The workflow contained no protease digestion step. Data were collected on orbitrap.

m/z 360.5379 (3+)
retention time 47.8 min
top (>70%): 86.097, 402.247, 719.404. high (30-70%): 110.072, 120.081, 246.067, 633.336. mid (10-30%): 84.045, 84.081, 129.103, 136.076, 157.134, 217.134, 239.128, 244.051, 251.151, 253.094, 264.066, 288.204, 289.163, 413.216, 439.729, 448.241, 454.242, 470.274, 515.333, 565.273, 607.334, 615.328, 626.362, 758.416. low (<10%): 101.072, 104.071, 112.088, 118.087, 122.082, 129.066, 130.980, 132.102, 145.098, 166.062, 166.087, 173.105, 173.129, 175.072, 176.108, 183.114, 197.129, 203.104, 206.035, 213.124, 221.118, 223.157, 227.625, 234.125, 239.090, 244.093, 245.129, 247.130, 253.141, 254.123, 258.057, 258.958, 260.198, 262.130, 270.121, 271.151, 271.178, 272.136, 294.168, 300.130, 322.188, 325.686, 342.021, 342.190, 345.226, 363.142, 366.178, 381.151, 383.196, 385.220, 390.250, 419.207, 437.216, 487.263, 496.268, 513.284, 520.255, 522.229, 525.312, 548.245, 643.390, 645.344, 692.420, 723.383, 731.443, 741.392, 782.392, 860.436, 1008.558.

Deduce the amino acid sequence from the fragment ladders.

The neutral mass calculated from the precursor m/z 360.5379 and charge 3+ is 1078.592 Da.

From the C-terminus, the y series, with water plus one proton (19.018) as its origin:
y1 132.102: +113.084 = L/I
y2 288.204: +156.102 = R
y3 402.247: +114.043 = N
y4 515.333: +113.086 = L/I
y5 643.390: +128.057 = Q
y6 758.416: +115.026 = D
y8 1008.558: +250.142 = a mass that would fit H + L/I
The gap from the last y ion to the whole peptide (MH+) is 71.04, which corresponds to A

With a proton (1.007) as the starting point, the b ladder from the N-terminus reads:
b 322.188: +321.181 = a gap, left open
b 437.216: +115.028 = D
b 565.273: +128.057 = Q

Partial sequence: A[gap 250.142]DQLNRL. Leu and Ile weigh the same, so both are written L.

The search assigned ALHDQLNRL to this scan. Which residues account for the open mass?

Gap 250.142 -> LH (250.143)
Whole peptide: calculated 1078.588 Da, measured 1078.592.

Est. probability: 99%
Fragment assignments:
| m/z | ion |
|---|---|
| 84.045 | imm(Q-NH3) |
| 86.097 | imm(L/I) |
| 101.072 | imm(Q) |
| 110.072 | imm(H) |
| 112.088 | imm(R-NH3) |
| 132.102 | y1 |
| 157.134 | a2 |
| 271.178 | y2-NH3 |
| 288.204 | y2 |
| 322.188 | b3 |
| 366.178 | internal LHD |
| 381.151 | internal HDQ |
| 385.220 | y3-NH3 |
| 402.247 | y3 |
| 419.207 | b4-H2O |
| 437.216 | b4 |
| 439.729 | y7-NH3^2 |
| 448.241 | y7^2 |
| 496.268 | y8-NH3^2 |
| 515.333 | y4 |
| 548.245 | b5-NH3 |
| 565.273 | b5 |
| 626.362 | y5-NH3 |
| 643.390 | y5 |
| 741.392 | y6-NH3 |
| 758.416 | y6 |
| 1008.558 | y8 |